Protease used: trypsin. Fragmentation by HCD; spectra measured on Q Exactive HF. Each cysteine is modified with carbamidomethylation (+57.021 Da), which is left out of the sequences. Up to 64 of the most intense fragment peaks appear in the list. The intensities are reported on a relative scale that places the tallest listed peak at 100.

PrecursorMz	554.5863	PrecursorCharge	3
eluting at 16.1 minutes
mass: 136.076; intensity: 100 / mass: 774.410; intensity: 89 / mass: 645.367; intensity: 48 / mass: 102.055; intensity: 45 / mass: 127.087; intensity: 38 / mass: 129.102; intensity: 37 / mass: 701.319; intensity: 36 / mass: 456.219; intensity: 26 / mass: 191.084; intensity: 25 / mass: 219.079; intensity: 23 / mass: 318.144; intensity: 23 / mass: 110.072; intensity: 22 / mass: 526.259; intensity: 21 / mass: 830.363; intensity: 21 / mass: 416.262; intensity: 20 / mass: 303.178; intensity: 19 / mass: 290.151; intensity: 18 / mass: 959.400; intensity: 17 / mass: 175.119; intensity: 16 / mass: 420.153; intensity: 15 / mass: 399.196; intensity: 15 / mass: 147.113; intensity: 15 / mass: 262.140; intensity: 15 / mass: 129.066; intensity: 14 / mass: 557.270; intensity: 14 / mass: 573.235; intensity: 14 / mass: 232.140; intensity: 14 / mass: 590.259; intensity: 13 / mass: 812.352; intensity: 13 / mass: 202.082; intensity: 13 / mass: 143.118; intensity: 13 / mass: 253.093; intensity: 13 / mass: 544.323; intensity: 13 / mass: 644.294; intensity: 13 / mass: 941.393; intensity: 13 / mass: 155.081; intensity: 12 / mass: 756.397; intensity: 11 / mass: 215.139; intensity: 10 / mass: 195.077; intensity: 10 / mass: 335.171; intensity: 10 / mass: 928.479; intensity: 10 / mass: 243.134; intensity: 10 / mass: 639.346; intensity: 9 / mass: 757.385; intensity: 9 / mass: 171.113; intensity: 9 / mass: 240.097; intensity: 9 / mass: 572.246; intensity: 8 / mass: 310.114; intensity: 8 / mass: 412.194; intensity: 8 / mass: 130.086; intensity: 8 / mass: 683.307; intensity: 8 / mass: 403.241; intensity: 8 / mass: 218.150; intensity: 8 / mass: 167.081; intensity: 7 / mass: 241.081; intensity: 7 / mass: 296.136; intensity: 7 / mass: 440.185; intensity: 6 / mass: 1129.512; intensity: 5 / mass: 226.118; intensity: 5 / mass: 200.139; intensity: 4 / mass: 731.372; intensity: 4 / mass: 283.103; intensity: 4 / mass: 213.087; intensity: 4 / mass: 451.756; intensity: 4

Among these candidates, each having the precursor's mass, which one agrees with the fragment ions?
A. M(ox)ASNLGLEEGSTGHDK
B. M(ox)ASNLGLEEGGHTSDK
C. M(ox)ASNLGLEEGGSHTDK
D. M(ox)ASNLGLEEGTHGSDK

Answer: A, M(ox)ASNLGLEEGSTGHDK. In terms of matched b and y ions, the counts are 13 for A, 10 for B, 10 for C and 10 for D.

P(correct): 99%
Explained peaks: {"imm E": 102.055, "y1-H2O": 129.102, "y7": 701.319, "y4": 456.219, "a2": 191.084, "b2": 219.079, "imm H": 110.072, "b6-CH4SO": 526.259, "y8": 830.363, "y9": 959.400, "b4": 420.153, "y3": 399.196, "y1": 147.113, "y2": 262.140, "y5": 557.270, "b6-NH3": 573.235, "b6": 590.259, "y8-H2O": 812.352, "y6": 644.294, "y9-H2O": 941.393, "b2-CH4SO": 155.081, "b7-CH4SO": 639.346, "b6-H2O": 572.246, "int(GHD)": 310.114, "y1-NH3": 130.086, "y7-H2O": 683.307, "int(TGH)": 296.136, "y11": 1129.512}